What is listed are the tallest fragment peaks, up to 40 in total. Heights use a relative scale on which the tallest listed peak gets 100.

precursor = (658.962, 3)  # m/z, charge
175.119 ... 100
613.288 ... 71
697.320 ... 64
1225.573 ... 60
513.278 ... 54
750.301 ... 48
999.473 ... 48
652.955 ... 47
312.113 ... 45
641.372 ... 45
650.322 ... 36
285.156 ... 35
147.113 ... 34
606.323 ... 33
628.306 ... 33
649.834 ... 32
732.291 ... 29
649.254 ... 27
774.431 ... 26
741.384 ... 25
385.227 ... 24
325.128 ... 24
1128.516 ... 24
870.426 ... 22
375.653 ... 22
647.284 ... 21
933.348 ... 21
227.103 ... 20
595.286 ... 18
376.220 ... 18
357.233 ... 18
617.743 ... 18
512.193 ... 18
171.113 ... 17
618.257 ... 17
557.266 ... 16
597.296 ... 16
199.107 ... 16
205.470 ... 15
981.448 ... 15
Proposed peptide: C(pam)HAEHTPEEEIDHTGAK (0.75); none of these (0.25)
Fragment ions:
y1	147.113
internal TP-28	171.113
internal TP	199.107
internal PE	227.103
b2	312.113
b5(2+)	325.128
b6(2+)	375.653
y4	376.220
b4	512.193
y5	513.278
y11(2+)	613.288
b10(2+)	617.743
y6	628.306
b5	649.254
p-18(3+)	652.955
b6-18	732.291
y7	741.384
b6	750.301
y8	870.426
y9	999.473
y10	1128.516
y11	1225.573

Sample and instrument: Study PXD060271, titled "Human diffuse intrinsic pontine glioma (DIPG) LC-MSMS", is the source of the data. The sample is from Homo sapiens. Conditions of this sample: material: cells; extract: anti-Flag immunoprecipitation. Peptides were generated by digestion with trypsin. Instrument = Q Exactive HF; fragmentation = HCD.